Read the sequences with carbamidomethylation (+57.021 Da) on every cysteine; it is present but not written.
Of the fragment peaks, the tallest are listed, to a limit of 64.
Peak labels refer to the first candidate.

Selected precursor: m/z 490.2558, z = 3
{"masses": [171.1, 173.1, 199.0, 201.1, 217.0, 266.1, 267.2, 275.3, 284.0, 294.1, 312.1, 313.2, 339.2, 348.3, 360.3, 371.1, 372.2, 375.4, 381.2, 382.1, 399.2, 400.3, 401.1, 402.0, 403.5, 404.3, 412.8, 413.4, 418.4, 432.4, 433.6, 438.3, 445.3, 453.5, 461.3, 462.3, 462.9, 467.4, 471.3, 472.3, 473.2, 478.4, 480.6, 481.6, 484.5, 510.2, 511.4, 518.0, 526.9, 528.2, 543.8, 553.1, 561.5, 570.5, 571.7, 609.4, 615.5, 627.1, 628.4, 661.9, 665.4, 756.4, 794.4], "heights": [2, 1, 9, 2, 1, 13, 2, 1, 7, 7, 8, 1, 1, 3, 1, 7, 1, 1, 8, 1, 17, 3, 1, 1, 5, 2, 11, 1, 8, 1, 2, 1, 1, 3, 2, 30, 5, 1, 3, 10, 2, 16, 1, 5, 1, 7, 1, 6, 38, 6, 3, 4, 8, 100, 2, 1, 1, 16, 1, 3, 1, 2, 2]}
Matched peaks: 199.0 is b2-H2O+, 312.1 is b3-H2O+, 348.3 is y5++, 399.2 is b4-H2O+, 400.3 is b4-H2O+ M+1, 412.8 is y6++, 418.4 is y10+++, 462.3 is y7++, 526.9 is y8++, 528.2 is b5-H2O+, 570.5 is y9++, 627.1 is y10++, 756.4 is b7-H2O+
Peptide candidates: {"ESLSEVEEKYKK": 0.99}
Mods: none
Formula: C64H105N15O24
Theoretical neutral mass: 1467.7457 Da
Error: -0.1 ppm
Intensity explained: 61%
Backbone bonds with an ion: 6 of 11
Order taken from the database: E1-S2, E8-K12

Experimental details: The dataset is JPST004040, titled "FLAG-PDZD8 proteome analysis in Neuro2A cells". The sample analysed here came from Mus musculus. Sample conditions: strain: Neuro2A; material: cells; extract: anti-FLAG immunoprecipitate, SDS-PAGE gel. The peptides come from proteins digested with trypsin. Fragmentation by CID; spectra measured on LTQ Orbitrap. Fragment tolerance: 0.5 m/z.